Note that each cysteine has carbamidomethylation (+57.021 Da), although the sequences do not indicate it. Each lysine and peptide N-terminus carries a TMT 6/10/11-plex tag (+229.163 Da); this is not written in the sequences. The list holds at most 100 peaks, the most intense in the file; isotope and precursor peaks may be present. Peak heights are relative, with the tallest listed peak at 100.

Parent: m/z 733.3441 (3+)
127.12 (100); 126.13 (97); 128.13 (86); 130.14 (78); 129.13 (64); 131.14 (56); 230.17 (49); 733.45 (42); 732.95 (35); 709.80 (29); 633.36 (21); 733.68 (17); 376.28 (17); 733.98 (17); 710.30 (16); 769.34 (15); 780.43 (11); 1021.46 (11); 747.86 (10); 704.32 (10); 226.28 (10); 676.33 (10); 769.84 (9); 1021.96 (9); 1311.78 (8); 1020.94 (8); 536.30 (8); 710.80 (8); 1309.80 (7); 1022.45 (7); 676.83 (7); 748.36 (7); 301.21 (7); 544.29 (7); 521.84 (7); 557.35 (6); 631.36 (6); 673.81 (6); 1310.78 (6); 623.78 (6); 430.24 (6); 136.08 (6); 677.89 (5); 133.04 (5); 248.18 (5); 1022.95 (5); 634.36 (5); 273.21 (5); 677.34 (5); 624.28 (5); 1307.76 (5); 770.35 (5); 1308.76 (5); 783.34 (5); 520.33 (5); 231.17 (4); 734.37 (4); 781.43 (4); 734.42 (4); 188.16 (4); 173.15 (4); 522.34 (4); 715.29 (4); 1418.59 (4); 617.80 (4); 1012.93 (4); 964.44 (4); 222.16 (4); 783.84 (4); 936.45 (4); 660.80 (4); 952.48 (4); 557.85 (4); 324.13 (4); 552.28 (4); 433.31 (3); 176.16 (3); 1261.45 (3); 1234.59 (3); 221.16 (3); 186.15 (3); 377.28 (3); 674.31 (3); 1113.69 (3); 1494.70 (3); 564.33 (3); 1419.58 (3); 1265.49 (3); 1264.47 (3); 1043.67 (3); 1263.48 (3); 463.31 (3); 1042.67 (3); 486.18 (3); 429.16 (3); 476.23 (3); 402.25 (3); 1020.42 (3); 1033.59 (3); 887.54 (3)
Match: unknown
Precursor neutral mass: 2197.010 Da

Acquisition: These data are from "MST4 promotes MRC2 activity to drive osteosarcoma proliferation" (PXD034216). Species sampled: Homo sapiens. Experimental condition: strain: SaOS-2; material: osteosarcoma cells; tmt mix: MST4 overexpression and empty vector control, three replicates each. Proteolysis: trypsin. Note that the data were acquired on Orbitrap Fusion with HCD fragmentation.